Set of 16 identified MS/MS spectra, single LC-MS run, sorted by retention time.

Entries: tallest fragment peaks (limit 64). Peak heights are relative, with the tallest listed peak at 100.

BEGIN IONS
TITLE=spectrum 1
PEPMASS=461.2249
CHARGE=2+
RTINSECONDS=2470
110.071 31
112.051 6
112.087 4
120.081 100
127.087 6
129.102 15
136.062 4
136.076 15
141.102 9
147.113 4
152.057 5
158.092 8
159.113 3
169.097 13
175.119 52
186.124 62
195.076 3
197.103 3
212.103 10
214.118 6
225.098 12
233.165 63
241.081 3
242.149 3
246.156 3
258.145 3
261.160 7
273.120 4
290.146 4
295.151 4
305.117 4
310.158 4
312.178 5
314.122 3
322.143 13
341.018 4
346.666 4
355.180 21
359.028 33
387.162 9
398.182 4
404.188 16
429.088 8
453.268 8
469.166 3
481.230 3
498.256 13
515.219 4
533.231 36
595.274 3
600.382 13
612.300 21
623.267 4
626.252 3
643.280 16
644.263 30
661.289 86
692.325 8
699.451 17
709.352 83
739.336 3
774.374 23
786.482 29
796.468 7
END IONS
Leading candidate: FLQENDR - very strong, 99%
Labelled peaks: 175.119: y(1); 290.146: y(2); 404.188: y(3); 533.231: y(4); 661.289: y(5); 774.374: y(6); 261.160: b(2); 158.092: y(1)-NH3; 273.120: y(2)-NH3; 387.162: y(3)-NH3; 515.219: y(4)-H2O; 643.280: y(5)-H2O; 644.263: y(5)-NH3; 322.143: y(5)-H2O²⁺; 233.165: a(2); 242.149: int. LQ; 112.087: immonium R-NH3; 120.081: immonium F

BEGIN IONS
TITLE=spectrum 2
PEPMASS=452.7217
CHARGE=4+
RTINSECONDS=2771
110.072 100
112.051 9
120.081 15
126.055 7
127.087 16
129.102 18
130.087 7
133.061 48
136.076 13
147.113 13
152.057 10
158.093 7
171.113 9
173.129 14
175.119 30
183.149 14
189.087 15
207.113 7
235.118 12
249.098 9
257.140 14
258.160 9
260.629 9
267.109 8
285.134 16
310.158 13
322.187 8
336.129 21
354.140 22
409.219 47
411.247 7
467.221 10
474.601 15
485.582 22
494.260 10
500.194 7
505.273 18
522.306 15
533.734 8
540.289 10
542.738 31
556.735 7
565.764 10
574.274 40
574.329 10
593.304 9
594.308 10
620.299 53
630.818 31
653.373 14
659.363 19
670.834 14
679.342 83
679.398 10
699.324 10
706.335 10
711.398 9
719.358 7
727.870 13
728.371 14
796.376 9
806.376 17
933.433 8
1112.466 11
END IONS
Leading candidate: SEHPPLC(cam)GRDHLSFR - very strong, 99%
Labelled peaks: 175.119: y(1); 322.187: y(2); 409.219: y(3); 522.306: y(4); 659.363: y(5); 494.260: y(8)²⁺; 574.274: y(9)²⁺; 630.818: y(10)²⁺; 679.342: y(11)²⁺; 727.870: y(12)²⁺; 485.582: y(12)³⁺; 354.140: b(3); 467.221: b(12)³⁺; 158.093: y(1)-NH3; 505.273: y(4)-NH3; 565.764: y(9)-NH3²⁺; 670.834: y(11)-NH3²⁺; 719.358: y(12)-NH3²⁺; 336.129: b(3)-H2O; 189.087: a(2); 235.118: int. HP; 249.098: int. EH-H2O; 267.109: int. EH; 699.324: int. PLC(cam)GRD; 110.072: immonium H; 120.081: immonium F; 728.371: y(12)²⁺ isotope

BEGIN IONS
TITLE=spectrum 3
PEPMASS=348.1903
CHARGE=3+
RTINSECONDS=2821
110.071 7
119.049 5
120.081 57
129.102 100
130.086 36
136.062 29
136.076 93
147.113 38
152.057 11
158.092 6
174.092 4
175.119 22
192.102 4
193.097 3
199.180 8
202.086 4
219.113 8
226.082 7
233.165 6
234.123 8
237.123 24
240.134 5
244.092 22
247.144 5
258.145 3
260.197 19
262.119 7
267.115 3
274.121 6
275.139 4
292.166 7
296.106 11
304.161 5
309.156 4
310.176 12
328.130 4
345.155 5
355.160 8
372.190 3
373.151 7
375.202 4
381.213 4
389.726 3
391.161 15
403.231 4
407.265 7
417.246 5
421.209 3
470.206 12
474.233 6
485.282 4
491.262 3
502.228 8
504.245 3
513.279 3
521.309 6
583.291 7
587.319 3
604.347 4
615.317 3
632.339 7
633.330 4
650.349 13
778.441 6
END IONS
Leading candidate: TYKENFLK - very strong, 99%
Labelled peaks: 147.113: y(1); 260.197: y(2); 407.265: y(3); 521.309: y(4); 650.349: y(5); 778.441: y(6); 389.726: y(6)²⁺; 129.102: y(1)-H2O; 130.086: y(1)-NH3; 632.339: y(5)-H2O; 633.330: y(5)-NH3; 381.213: y(6)-NH3²⁺; 375.202: b(3)-H2O; 504.245: b(4)-H2O; 237.123: a(2); 226.082: int. EN-H2O; 234.123: int. NF-CO; 240.134: int. KE-H2O; 244.092: int. EN; 258.145: int. KE; 262.119: int. NF; 292.166: int. YK; 372.190: int. KEN; 373.151: int. ENF-H2O; 391.161: int. ENF; 421.209: int. YKE; 120.081: immonium F; 136.076: immonium Y

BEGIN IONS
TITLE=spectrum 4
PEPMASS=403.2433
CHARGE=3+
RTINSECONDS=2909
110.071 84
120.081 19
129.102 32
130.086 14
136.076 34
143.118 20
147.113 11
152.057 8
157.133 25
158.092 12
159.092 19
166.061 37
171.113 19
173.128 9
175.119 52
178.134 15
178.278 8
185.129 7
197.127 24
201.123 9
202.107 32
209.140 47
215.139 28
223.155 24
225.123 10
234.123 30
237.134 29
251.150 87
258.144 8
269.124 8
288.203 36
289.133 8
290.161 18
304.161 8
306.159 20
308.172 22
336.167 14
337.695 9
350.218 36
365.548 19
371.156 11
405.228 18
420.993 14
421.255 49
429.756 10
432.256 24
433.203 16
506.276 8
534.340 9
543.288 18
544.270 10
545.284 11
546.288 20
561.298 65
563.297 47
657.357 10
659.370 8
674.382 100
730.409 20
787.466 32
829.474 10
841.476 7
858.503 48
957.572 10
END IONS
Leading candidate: LHVAILEREK - very strong, 99%
Labelled peaks: 147.113: y(1); 432.256: y(3); 561.298: y(4); 674.382: y(5); 337.695: y(5)²⁺; 787.466: y(6); 858.503: y(7); 429.756: y(7)²⁺; 957.572: y(8); 365.548: y(9)³⁺; 251.150: b(2); 350.218: b(3); 421.255: b(4); 534.340: b(5); 129.102: y(1)-H2O; 130.086: y(1)-NH3; 258.144: y(2)-H2O; 543.288: y(4)-H2O; 544.270: y(4)-NH3; 657.357: y(5)-NH3; 841.476: y(7)-NH3; 223.155: a(2); 143.118: int. VA-CO; 157.133: int. AI-CO; 171.113: int. VA; 185.129: int. AI; 209.140: int. HV-CO; 237.134: int. HV; 308.172: int. HVA; 110.071: immonium H

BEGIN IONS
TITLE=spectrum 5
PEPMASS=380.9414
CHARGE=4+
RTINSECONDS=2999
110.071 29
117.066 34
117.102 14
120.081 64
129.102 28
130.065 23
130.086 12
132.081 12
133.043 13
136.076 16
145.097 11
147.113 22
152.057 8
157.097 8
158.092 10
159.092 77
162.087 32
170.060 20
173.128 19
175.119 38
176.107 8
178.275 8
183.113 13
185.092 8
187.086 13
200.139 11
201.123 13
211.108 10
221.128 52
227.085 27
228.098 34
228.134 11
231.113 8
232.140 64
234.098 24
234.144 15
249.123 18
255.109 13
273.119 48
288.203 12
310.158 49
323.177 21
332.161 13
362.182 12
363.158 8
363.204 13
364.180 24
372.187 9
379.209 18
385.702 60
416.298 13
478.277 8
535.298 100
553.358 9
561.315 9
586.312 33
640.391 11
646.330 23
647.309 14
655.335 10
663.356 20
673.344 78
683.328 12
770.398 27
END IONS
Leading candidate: TFTAWC(cam)NSHLRK - strong, 90%
Labelled peaks: 147.113: y(1); 416.298: y(3); 553.358: y(4); 640.391: y(5); 249.123: b(2); 129.102: y(1)-H2O; 130.086: y(1)-NH3; 200.139: y(3)-NH3²⁺; 231.113: b(2)-H2O; 332.161: b(3)-H2O; 221.128: a(2); 110.071: immonium H; 120.081: immonium F; 133.043: immonium C(cam); 159.092: immonium W

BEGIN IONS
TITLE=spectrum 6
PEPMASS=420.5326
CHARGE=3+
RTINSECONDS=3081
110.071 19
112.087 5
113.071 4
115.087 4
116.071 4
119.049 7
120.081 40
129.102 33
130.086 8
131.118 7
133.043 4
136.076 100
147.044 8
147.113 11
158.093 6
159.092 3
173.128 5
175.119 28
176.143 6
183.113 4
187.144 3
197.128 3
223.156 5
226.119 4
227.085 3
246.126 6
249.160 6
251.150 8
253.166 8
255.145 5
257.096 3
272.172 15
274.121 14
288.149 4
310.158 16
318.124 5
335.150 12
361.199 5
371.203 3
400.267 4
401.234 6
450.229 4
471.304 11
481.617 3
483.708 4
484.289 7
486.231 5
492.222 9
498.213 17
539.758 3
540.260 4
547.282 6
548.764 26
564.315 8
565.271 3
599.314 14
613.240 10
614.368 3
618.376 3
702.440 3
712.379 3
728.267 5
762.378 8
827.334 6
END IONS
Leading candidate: YLRVDDYC(cam)R - very strong, 99%
Labelled peaks: 175.119: y(1); 335.150: y(2); 498.213: y(3); 613.240: y(4); 728.267: y(5); 827.334: y(6); 492.222: y(7)²⁺; 548.764: y(8)²⁺; 762.378: b(6); 158.093: y(1)-NH3; 318.124: y(2)-NH3; 483.708: y(7)-NH3²⁺; 539.758: y(8)-H2O²⁺; 249.160: a(2); 371.203: int. RVD; 484.289: int. LRVD; 486.231: int. RVDD; 112.087: immonium R-NH3; 133.043: immonium C(cam); 136.076: immonium Y; 540.260: y(8)-H2O²⁺ isotope

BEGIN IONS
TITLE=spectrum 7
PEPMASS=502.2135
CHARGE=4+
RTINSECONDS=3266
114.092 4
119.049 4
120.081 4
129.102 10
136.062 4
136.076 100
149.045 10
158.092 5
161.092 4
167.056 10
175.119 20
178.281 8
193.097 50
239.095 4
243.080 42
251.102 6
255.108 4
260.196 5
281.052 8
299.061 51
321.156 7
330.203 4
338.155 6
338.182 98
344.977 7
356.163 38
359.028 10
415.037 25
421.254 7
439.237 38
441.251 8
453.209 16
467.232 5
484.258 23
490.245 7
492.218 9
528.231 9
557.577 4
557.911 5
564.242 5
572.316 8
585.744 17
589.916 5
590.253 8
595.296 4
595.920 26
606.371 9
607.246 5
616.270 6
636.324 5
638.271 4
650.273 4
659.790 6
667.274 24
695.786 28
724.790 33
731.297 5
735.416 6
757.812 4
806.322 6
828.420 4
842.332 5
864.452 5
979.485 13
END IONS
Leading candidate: GYDRGYDRYEDYDYR - very strong, 99%
Labelled peaks: 175.119: y(1); 338.182: y(2); 453.209: y(3); 616.270: y(4); 731.297: y(5); 590.253: y(8)²⁺; 757.812: y(11)²⁺; 557.577: y(12)³⁺; 595.920: y(13)³⁺; 650.273: y(14)³⁺; 492.218: b(4); 638.271: b(10)²⁺; 695.786: b(11)²⁺; 158.092: y(1)-NH3; 321.156: y(2)-NH3; 842.332: y(6)-H2O; 193.097: a(2); 564.242: int. DRYE; 136.076: immonium Y; 557.911: y(12)³⁺ isotope
Probably co-isolated: TSGRVAVEEVDEEGKFVR/4 at m/z 502.51, with 421.254: y(3); 572.316: b(6); 606.371: y(5); 735.416: y(6); 864.452: y(7); 979.485: y(8)

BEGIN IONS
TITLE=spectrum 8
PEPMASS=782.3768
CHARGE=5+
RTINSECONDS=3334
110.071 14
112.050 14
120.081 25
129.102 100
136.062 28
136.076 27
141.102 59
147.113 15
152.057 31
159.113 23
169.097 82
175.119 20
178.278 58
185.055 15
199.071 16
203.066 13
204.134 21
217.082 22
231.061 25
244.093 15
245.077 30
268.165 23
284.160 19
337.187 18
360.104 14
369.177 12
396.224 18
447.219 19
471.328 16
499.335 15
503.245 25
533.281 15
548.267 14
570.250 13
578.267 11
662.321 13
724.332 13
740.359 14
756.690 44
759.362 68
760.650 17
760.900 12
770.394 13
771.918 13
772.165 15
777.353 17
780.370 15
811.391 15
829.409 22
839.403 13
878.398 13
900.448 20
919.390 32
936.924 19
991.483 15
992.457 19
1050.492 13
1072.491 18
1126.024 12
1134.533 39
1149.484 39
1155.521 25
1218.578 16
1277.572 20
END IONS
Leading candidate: TKGDTPASAAGDTLSVPAPAVQHEDTIKTEC(cam)PNTNEGK - very strong, 99%
Labelled peaks: 147.113: y(1); 204.134: y(2); 447.219: y(4); 548.267: y(5); 759.362: y(7); 919.390: y(8); 1149.484: y(10); 1277.572: y(11); 936.924: y(16)²⁺; 1050.492: y(18)²⁺; 724.332: y(19)³⁺; 1134.533: y(20)²⁺; 756.690: y(20)³⁺; 780.370: y(21)³⁺; 1218.578: y(22)²⁺; 503.245: b(5); 829.409: b(9); 900.448: b(10); 1072.491: b(12); 129.102: y(1)-H2O; 1126.024: y(20)-NH3²⁺; 740.359: b(8)-H2O; 811.391: b(9)-H2O; 1155.521: b(13)-H2O; 578.267: b(13)-H2O²⁺; 244.093: int. AGD; 268.165: int. VPA; 284.160: int. SVP; 337.187: int. PAPA; 396.224: int. PAVQ; 533.281: int. PAVQH; 662.321: int. PAVQHE; 110.071: immonium H

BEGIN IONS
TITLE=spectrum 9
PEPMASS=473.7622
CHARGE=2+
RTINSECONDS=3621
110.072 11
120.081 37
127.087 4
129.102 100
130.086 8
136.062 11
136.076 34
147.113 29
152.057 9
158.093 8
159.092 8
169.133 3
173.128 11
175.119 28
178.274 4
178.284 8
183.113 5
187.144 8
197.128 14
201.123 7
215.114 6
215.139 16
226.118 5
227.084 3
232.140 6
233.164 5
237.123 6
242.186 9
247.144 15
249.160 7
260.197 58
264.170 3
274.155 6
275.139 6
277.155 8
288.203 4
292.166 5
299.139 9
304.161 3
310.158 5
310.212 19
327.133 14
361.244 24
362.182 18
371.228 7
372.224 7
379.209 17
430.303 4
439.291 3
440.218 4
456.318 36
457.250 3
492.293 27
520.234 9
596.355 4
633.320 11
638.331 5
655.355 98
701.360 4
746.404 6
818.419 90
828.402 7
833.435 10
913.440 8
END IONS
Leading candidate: KYYLFGR - very strong, 99%
Labelled peaks: 175.119: y(1); 232.140: y(2); 379.209: y(3); 492.293: y(4); 655.355: y(5); 818.419: y(6); 292.166: b(2); 158.093: y(1)-NH3; 215.114: y(2)-NH3; 362.182: y(3)-NH3; 638.331: y(5)-NH3; 274.155: b(2)-H2O; 275.139: b(2)-NH3; 264.170: a(2); 249.160: int. YL-CO; 277.155: int. YL; 299.139: int. YY-CO; 327.133: int. YY; 440.218: int. YYL; 120.081: immonium F; 136.076: immonium Y

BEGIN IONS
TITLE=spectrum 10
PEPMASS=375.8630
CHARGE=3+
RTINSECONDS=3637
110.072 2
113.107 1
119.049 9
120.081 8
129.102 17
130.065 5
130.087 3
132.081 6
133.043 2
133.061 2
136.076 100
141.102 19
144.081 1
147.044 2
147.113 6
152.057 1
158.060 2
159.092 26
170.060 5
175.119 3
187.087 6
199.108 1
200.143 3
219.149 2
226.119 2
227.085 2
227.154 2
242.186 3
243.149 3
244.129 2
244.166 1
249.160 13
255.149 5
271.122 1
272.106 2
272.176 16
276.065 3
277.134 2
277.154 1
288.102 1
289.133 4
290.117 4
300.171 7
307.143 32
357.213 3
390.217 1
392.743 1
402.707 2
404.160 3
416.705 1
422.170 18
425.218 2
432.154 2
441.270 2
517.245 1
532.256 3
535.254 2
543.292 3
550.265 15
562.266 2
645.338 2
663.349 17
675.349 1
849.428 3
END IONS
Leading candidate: YLWLKDC(cam)K - very strong, 99%
Labelled peaks: 147.113: y(1); 307.143: y(2); 422.170: y(3); 550.265: y(4); 663.349: y(5); 849.428: y(6); 425.218: y(6)²⁺; 277.154: b(2); 129.102: y(1)-H2O; 130.087: y(1)-NH3; 289.133: y(2)-H2O; 290.117: y(2)-NH3; 404.160: y(3)-H2O; 532.256: y(4)-H2O; 645.338: y(5)-H2O; 416.705: y(6)-NH3²⁺; 249.160: a(2); 242.186: int. LK; 244.129: int. KD; 272.176: int. LW-CO; 276.065: int. DC(cam); 300.171: int. LW; 357.213: int. LKD; 517.245: int. LKDC(cam); 543.292: int. WLKD; 133.043: immonium C(cam); 136.076: immonium Y; 159.092: immonium W

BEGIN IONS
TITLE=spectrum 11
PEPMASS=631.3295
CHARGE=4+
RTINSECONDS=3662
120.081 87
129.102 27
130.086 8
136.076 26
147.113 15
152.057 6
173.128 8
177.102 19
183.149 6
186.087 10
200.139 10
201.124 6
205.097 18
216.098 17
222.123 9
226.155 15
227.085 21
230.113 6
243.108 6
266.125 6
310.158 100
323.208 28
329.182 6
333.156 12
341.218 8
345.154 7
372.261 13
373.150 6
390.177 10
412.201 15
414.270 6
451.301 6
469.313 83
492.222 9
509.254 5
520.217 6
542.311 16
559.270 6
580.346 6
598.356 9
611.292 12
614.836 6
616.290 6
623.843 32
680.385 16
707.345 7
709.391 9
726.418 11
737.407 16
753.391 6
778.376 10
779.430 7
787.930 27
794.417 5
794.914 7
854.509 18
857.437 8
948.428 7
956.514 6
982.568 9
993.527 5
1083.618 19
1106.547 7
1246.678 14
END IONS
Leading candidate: HQTVASTPLTSVTDKVAENEPAVK - strong, 90%
Labelled peaks: 147.113: y(1); 414.270: y(4); 329.182: y(6)²⁺; 857.437: y(8); 956.514: y(9); 794.417: y(15)²⁺; 993.527: y(19)²⁺; 266.125: b(2); 129.102: y(1)-H2O; 130.086: y(1)-NH3; 707.345: b(7)-H2O; 1106.547: b(11)-NH3; 794.914: y(15)²⁺ isotope

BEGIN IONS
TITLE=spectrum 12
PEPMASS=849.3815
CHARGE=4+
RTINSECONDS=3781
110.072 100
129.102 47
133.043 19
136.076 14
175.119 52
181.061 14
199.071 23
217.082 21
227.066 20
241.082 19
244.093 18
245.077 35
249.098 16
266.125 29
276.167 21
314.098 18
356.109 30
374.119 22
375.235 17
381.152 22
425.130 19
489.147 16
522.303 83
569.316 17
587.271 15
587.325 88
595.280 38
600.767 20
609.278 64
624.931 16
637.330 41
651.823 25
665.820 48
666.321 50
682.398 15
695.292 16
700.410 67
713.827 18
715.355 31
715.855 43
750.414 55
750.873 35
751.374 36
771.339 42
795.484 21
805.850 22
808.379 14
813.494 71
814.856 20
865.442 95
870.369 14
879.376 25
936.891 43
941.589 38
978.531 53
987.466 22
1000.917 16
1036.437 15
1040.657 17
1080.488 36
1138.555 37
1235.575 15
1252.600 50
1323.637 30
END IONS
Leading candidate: HQDGHKLHGADTEDSEDQAANC(cam)LDLDFVTR - very strong, 99%
Labelled peaks: 175.119: y(1); 276.167: y(2); 375.235: y(3); 522.303: y(4); 637.330: y(5); 750.414: y(6); 865.442: y(7); 978.531: y(8); 1138.555: y(9); 1252.600: y(10); 1323.637: y(11); 266.125: b(2); 381.152: b(3); 713.827: b(13)²⁺; 771.339: b(14)²⁺; 814.856: b(15)²⁺; 879.376: b(16)²⁺; 936.891: b(17)²⁺; 624.931: b(17)³⁺; 1000.917: b(18)²⁺; 1036.437: b(19)²⁺; 1235.575: y(10)-NH3; 249.098: b(2)-NH3; 805.850: b(15)-H2O²⁺; 870.369: b(16)-H2O²⁺; 199.071: int. DT-H2O; 217.082: int. DT; 227.066: int. ED-H2O; 244.093: int. QD; 245.077: int. ED; 110.072: immonium H; 133.043: immonium C(cam)

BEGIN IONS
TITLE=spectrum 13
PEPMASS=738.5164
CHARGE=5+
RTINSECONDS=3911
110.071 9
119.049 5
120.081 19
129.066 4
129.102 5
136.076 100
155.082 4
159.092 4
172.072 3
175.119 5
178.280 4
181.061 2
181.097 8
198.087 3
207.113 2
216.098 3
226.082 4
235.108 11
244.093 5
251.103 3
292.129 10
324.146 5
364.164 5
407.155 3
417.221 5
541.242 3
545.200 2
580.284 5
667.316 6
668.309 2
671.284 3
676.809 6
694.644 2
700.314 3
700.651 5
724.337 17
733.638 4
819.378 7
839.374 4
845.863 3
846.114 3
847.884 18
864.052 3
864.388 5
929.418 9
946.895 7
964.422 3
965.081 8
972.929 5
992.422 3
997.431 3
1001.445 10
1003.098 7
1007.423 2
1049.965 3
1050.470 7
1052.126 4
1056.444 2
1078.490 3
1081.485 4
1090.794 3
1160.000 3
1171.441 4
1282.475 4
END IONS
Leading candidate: GAYQDFNGMDRDYGPGSYGGLDRDYGHGSYGGQR - very strong, 99%
Labelled peaks: 175.119: y(1); 417.221: y(4); 580.284: y(5); 667.316: y(6); 724.337: y(7); 1081.485: y(10); 541.242: y(10)²⁺; 676.809: y(12)²⁺; 819.378: y(15)²⁺; 847.884: y(16)²⁺; 929.418: y(17)²⁺; 972.929: y(18)²⁺; 1001.445: y(19)²⁺; 1049.965: y(20)²⁺; 700.314: y(20)³⁺; 1078.490: y(21)²⁺; 1160.000: y(22)²⁺; 864.052: y(24)³⁺; 965.081: y(27)³⁺; 1003.098: y(28)³⁺; 1052.126: y(29)³⁺; 129.066: b(2); 292.129: b(3); 839.374: y(16)-NH3²⁺; 964.422: y(18)-NH3²⁺; 155.082: int. GP; 172.072: int. NG; 207.113: int. AY-CO; 216.098: int. QD-CO; 235.108: int. AY; 244.093: int. QD; 251.103: int. SY; 407.155: int. YQD; 110.071: immonium H; 120.081: immonium F; 136.076: immonium Y; 700.651: y(20)³⁺ isotope; 864.388: y(24)³⁺ isotope; 1050.470: y(20)²⁺ isotope

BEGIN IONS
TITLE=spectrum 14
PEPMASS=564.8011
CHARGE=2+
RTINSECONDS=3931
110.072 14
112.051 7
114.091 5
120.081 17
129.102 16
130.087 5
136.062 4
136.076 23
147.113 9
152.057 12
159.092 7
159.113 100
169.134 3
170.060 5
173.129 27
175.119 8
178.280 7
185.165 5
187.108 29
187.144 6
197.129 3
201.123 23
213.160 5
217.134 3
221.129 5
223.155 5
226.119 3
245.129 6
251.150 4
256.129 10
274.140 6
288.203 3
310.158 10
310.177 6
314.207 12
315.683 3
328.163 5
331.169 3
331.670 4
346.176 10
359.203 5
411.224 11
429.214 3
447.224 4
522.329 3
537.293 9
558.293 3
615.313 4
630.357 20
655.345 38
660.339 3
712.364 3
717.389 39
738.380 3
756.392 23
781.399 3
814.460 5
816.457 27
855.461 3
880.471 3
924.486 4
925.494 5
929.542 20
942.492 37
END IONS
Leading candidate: SVSVTPFTYK - very strong, 99%
Labelled peaks: 147.113: y(1); 310.177: y(2); 411.224: y(3); 558.293: y(4); 655.345: y(5); 756.392: y(6); 855.461: y(7); 942.492: y(8); 187.108: b(2); 274.140: b(3); 129.102: y(1)-H2O; 130.087: y(1)-NH3; 738.380: y(6)-H2O; 924.486: y(8)-H2O; 256.129: b(3)-H2O; 159.113: a(2); 173.129: int. VT-CO; 201.123: int. VT; 217.134: int. PF-CO; 245.129: int. PF; 328.163: int. TPF-H2O; 346.176: int. TPF; 447.224: int. TPFT; 120.081: immonium F; 136.076: immonium Y

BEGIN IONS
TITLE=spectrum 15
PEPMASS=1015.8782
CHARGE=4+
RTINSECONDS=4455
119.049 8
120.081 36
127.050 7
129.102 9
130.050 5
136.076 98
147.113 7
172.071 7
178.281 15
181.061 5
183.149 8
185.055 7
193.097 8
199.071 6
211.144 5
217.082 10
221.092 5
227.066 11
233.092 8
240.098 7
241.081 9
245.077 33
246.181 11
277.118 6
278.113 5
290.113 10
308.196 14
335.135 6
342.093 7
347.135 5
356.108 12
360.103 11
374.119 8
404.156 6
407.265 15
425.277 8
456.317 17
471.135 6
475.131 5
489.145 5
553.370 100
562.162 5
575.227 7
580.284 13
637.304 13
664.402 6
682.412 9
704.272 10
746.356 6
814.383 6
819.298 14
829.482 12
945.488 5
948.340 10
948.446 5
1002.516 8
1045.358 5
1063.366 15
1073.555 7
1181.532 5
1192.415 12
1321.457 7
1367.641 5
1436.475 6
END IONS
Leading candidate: KEDSDEDEDEEDEDDSDEDEDDEEEDEFEPPIVK - strong, 90%
Labelled peaks: 147.113: y(1); 246.181: y(2); 456.317: y(4); 553.370: y(5); 682.412: y(6); 829.482: y(7); 1073.555: y(9); 575.227: b(5); 704.272: b(6); 819.298: b(7); 948.340: b(8); 1063.366: b(9); 1192.415: b(10); 1321.457: b(11); 1436.475: b(12); 129.102: y(1)-H2O; 664.402: y(6)-H2O; 1045.358: b(9)-H2O; 308.196: int. PPI; 342.093: int. DED-H2O; 356.108: int. EDE-H2O; 360.103: int. DED; 374.119: int. EDE; 407.265: int. PPIV; 475.131: int. DEDD; 489.145: int. DEDE; 120.081: immonium F

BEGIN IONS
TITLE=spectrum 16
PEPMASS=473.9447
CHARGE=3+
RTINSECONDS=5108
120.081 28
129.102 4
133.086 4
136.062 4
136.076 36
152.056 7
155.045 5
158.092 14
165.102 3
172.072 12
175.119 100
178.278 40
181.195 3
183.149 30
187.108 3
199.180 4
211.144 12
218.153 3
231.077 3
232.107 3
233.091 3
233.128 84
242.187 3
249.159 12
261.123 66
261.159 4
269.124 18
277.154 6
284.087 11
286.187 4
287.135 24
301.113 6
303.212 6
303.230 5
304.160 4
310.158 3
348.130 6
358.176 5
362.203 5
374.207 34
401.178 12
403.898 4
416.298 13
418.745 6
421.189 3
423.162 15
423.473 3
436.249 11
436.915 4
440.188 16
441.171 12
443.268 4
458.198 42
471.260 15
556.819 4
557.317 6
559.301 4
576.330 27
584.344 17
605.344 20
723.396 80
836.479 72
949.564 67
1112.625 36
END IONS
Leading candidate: LPPYLIFC(cam)IKR - very strong, 99%
Labelled peaks: 175.119: y(1); 303.212: y(2); 416.298: y(3); 576.330: y(4); 723.396: y(5); 362.203: y(5)²⁺; 836.479: y(6); 418.745: y(6)²⁺; 949.564: y(7); 1112.625: y(8); 556.819: y(8)²⁺; 605.344: y(9)²⁺; 403.898: y(9)³⁺; 436.249: y(10)³⁺; 211.144: b(2); 471.260: b(4); 584.344: b(5); 158.092: y(1)-NH3; 286.187: y(2)-NH3; 559.301: y(4)-NH3; 183.149: a(2); 443.268: a(4); 233.128: int. PY-CO; 242.187: int. IK; 249.159: int. YL-CO; 261.123: int. PY; 261.159: int. IF; 277.154: int. YL; 358.176: int. PPY; 374.207: int. PYL; 421.189: int. IFC(cam); 120.081: immonium F; 136.076: immonium Y

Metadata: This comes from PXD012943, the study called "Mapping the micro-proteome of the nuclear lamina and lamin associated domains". The sample was obtained from Mus musculus. enzyme=trypsin. Run on LTQ Orbitrap, fragmented with HCD.